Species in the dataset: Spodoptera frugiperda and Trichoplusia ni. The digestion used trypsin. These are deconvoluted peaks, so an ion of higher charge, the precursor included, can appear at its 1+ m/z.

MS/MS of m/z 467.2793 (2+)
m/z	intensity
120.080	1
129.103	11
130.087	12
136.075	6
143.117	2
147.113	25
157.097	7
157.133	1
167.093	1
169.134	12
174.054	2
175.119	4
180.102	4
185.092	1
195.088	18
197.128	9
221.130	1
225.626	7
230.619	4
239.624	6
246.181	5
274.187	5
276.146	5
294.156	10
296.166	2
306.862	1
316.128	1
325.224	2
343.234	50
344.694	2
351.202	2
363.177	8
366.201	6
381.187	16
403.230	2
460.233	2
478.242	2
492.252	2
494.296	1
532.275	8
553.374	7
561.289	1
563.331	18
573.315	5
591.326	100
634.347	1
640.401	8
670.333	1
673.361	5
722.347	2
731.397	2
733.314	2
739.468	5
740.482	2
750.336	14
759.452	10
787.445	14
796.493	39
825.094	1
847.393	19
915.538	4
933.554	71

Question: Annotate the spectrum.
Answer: 147.11 (y1 +K) | 246.18 (y2 +V) | 343.23 (y3 +P) | 553.37 (y5 +PL) | 640.40 (y6 +S) | 739.47 (y7 +V) | 796.49 (y8 +G) | 195.09 (b2 +HG) | 294.16 (b3 +V) | 381.19 (b4 +S) | 478.24 (b5 +P) | 239.62 (b5^2) | 591.33 (b6 +L) | 296.17 (b6^2) | 344.69 (b7^2 +P) | 787.45 (b8 +V) | 129.10 (y1-H2O) | 130.09 (y1-NH3) | 325.22 (y3-H2O) | 276.15 (b3-H2O) | 363.18 (b4-H2O) | 460.23 (b5-H2O) | 230.62 (b5-H2O^2) | 573.32 (b6-H2O) | 167.09 (a2) | 563.33 (a6) | 759.45 (a8) | 933.55 (precursor) | 157.10 (int. GV) | 169.13 (int. PV-CO) | 185.09 (int. SP) | 197.13 (int. PV)

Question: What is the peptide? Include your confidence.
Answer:
1) HGVSPLPVK - near certain, 99%

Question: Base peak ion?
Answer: m/z: 591.326 | Ion: b6 | Description: the first 6 residues (HGVSPL), charge 1+